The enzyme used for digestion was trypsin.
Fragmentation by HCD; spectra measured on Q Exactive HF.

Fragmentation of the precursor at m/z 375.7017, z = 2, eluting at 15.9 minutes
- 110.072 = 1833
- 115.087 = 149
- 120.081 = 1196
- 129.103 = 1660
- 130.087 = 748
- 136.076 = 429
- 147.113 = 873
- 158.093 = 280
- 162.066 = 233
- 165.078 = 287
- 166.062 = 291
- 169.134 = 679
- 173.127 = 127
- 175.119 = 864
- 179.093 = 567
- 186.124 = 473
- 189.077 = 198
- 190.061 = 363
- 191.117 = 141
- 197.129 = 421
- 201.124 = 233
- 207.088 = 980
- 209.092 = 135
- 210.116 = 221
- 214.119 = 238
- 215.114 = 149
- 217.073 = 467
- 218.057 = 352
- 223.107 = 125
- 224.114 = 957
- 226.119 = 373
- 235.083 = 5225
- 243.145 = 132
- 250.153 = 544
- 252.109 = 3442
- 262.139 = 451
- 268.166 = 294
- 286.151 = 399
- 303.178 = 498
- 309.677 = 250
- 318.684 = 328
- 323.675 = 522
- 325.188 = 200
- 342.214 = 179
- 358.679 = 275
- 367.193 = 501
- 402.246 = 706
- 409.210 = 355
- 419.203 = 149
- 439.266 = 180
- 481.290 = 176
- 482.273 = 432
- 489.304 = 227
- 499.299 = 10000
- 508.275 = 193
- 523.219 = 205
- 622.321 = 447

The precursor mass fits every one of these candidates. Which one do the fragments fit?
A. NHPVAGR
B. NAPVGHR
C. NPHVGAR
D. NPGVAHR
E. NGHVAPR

Final answer: A, NHPVAGR. Count of matched b and y ions: 7 for A, 2 for B, 4 for C, 2 for D and 2 for E.

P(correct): 0.99
Assigned peaks:
499.299,y5
235.083,b2-NH3
252.109,b2
110.072,Imm-H
224.114,a2
175.119,y1
402.246,y4
169.134,int. PV-CO
250.153,y5++
367.193,precursor-NH3++
303.178,y3
482.273,y5-NH3
197.129,int. PV
286.151,y3-NH3
318.684,y6++
268.166,int. PVA
158.093,y1-NH3
325.188,int. PVAG
215.114,y2-NH3